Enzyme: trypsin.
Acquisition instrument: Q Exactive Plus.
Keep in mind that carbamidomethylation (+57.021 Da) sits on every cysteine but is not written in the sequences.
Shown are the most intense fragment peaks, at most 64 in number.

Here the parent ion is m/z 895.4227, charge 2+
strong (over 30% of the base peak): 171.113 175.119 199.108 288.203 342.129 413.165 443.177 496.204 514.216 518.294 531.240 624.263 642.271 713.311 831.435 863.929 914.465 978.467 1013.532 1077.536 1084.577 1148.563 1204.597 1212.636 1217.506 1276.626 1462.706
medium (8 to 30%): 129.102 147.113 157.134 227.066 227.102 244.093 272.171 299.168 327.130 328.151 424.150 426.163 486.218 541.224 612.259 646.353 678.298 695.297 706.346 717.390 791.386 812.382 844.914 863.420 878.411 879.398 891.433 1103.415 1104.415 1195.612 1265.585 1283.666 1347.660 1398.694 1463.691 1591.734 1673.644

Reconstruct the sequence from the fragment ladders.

The precursor has m/z 895.4227 and charge 2+, which gives a neutral mass of 1788.831 Da.

y series, C-terminal residue first, counted from water plus a proton (19.018):
y1 175.119: +156.101 = R
y2 288.203: +113.084 = L/I
y4 518.294: +230.091 = tentatively E + T, or M + V, order unknown
y5 646.353: +128.059 = Q
y6 717.390: +71.037 = A
y7 831.435: +114.045 = N
y8 978.467: +147.032 = M(+15.99)
y9 1077.536: +99.069 = V
y11 1276.626: +199.090 = tentatively A + Q, order unknown
y12 1347.660: +71.034 = A
y13 1462.706: +115.046 = D
y14 1591.734: +129.028 = E
What remains between the final y ion and the whole peptide (MH+)? 198.10 = tentatively P + T, order unknown

b ions read from the N-terminal end; the starting point is a proton (1.007):
b2 199.108: +198.101 = tentatively P + T, order unknown
b3 328.151: +129.043 = E
b4 443.177: +115.026 = D
b5 514.216: +71.039 = A
b6 642.271: +128.055 = Q
b7 713.311: +71.040 = A
b8 812.382: +99.071 = V

These steps get as far as [198.101 Da]EDAQAVM(ox)NAQ[230.091 Da]LR, leaving the gaps open. Read L as L or I.

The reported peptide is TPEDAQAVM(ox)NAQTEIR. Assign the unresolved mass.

TP weighs 198.100, for the gap of 198.101.
TE weighs 230.090, for the gap of 230.091.
Its calculated mass is 1788.831 Da, and the precursor gives 1788.831.

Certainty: near certain, 99%
Assignments:
mz,ion
171.113,a2
175.119,y1
199.108,b2
227.102,internal-PE
288.203,y2
328.151,b3
342.129,internal-PED
413.165,internal-PEDA
443.177,b4
486.218,a5
496.204,b5-H2O
514.216,b5
518.294,y4
541.224,internal-PEDAQ
612.259,internal-PEDAQA
624.263,b6-H2O
642.271,b6
646.353,y5
695.297,b7-H2O
713.311,b7
717.390,y6
812.382,b8
831.435,y7
863.420,p-CH4SO²⁺
914.465,y8-CH4SO
978.467,y8
1013.532,y9-CH4SO
1077.536,y9
1084.577,y10-CH4SO
1212.636,y11-CH4SO
1276.626,y11
1283.666,y12-CH4SO
1347.660,y12
1398.694,y13-CH4SO
1462.706,y13
1591.734,y14